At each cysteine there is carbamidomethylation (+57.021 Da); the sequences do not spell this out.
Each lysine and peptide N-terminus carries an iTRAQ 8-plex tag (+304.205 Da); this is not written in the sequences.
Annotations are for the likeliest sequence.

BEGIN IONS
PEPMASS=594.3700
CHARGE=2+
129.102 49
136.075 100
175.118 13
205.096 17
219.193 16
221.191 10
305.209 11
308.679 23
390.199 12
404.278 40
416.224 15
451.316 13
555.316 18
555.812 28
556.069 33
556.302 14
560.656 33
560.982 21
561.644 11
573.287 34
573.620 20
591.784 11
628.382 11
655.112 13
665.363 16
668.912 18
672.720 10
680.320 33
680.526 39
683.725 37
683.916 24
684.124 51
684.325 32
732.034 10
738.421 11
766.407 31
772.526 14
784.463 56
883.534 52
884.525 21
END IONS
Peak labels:
mz,ion
175.118,y1 +R
416.224,y4 +PSG
628.382,y6 +LV
784.463,y8 +GV
404.278,b1 +V
772.526,b5
305.209,tag ion
Peptide matches: {"VGVLVPSGR": "highly likely"}
Mods: only the fixed ones
Monoisotopic mass: 1186.7341 Da
Precursor error: -7.2 ppm
Explained intensity: 16%
Cleavages seen: 4 of 8
Protein's organism: Phaeodactylum tricornutum
Precursor neutral mass: 1186.725 Da
Residues the ladder does not order: G2-V3, L4-V5, P6-G8

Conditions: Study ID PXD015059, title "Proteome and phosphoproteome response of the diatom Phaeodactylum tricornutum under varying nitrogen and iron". The sample is from Phaeodactylum tricornutum. Sample details: material: cells. Cleaved with trypsin. Note that the instrument was LTQ Orbitrap Velos.